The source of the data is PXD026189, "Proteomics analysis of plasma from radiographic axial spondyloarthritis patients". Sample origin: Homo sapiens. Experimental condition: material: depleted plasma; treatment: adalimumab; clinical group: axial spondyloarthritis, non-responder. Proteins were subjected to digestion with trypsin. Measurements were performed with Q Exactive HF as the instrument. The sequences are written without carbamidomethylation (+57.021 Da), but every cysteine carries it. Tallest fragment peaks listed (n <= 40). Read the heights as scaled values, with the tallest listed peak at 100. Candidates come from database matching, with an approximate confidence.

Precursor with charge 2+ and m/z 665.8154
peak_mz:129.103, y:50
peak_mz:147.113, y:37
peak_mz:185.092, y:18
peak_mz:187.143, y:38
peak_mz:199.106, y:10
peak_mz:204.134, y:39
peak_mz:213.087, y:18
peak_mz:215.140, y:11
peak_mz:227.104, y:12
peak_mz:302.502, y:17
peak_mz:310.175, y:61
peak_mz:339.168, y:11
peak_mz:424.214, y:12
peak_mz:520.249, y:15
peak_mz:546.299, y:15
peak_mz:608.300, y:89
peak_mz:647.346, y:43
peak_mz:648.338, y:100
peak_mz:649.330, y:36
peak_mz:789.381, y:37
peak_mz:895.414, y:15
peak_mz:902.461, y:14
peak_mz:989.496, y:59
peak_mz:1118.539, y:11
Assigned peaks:
- y1+ +K, 147.113
- y2+ +G, 204.134
- y5+ +RGE, 546.299
- y7+ +QD, 789.381
- y8+ +L, 902.461
- y9+ +S, 989.496
- y10+ +E, 1118.539
- y11++ +P, 608.300
- b2+ +DP, 213.087
- y1-H2O+, 129.103
- a2+, 185.092
- int PE-CO, 199.106
- int PE, 227.104
Possible sequences:
1. DPESLQDRGEGK - 0.99
Modified residues: none
Calculated mass: 1329.6161 Da
Error: +0.1 ppm
Explained intensity: 53%
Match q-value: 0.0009
Organism: Homo sapiens
Precursor neutral mass: 1329.616 Da
Cleavage: one end was not made by the enzyme
Stretches of unproven order: Q6-D7, R8-E10